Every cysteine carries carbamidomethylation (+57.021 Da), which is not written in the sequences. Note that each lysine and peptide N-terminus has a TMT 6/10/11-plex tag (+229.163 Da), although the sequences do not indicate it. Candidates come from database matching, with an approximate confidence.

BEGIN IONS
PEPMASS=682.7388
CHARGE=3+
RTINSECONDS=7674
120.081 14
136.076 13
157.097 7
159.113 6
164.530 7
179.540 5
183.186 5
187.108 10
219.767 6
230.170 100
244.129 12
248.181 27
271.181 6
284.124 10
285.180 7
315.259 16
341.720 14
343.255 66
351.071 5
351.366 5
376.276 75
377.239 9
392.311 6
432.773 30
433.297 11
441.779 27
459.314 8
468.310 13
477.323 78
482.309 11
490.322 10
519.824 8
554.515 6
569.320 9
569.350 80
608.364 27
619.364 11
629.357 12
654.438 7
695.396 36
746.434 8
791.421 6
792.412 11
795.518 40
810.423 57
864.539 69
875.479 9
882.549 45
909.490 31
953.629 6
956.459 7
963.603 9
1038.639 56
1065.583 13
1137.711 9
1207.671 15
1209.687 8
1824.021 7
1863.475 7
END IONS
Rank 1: IPELLSVGVVDSMTK
ID confidence: 99%
Other candidates: nothing close
Precursor mass error: +4.8 ppm
Cleavages seen: 12 of 14
Protein: Leukocyte elastase inhibitor A (Serpinb1a, Q9D154)
Location: 144-158
Order not shown by the fragments: P2-E3
Explained peaks: 157.097 -> VG internal, 159.113 -> SV-CO internal, 187.108 -> SV internal, 230.170 -> tag ion, 244.129 -> SVG internal, 315.259 -> a1, 343.255 -> b1, 376.276 -> y1, 459.314 -> y2-H2O, 477.323 -> y2, 569.350 -> b3, 608.364 -> y3, 695.396 -> y4, 792.412 -> y5-H2O, 795.518 -> b5, 810.423 -> y5, 864.539 -> b6-H2O, 882.549 -> b6, 909.490 -> y6, 963.603 -> b7-H2O, 1038.639 -> b8, 1065.583 -> y8, 1137.711 -> b9

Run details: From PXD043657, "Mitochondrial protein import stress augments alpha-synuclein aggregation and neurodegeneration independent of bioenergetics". Derived from Mus musculus. The sample: material: spinal cord, Triton X-100 insoluble fraction; extract: 0.5% Triton X-100 insoluble fraction. Digested with trypsin. The instrument used was Orbitrap Fusion Lumos.